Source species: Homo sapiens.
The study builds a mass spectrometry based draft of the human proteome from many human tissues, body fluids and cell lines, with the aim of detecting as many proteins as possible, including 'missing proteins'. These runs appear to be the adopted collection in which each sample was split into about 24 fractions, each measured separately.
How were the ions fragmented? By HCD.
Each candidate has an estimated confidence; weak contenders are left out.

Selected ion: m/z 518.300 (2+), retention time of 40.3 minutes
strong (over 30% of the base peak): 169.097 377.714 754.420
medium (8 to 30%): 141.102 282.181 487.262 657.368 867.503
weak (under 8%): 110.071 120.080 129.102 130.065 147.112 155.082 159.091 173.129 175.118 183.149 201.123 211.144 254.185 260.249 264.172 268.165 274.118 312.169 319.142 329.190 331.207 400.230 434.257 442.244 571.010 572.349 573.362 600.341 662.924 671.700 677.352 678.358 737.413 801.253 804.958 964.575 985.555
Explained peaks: 175.12 y1, 329.19 y3, 400.23 y4, 487.26 y5, 600.34 y6, 657.37 y7, 754.42 y8, 377.71 y8 2+, 867.50 y9, 434.26 y9 2+, 169.10 b2, 282.18 b3, 312.17 y3-NH3, 264.17 b3-H2O, 141.10 a2, 254.19 a3, 155.08 int(PG), 173.13 int(LS-CO), 183.15 int(PL-CO), 201.12 int(LS), 211.14 int(PL), 268.17 int(LPG)
Peptide: APLPGLSAPGR (99%)
PTMs: none | Chemical formula: C46H78N14O13 | Matched intensity: 89% | Bond coverage: 8 of 10 | Order not shown by the fragments: A1-P2, P9-G10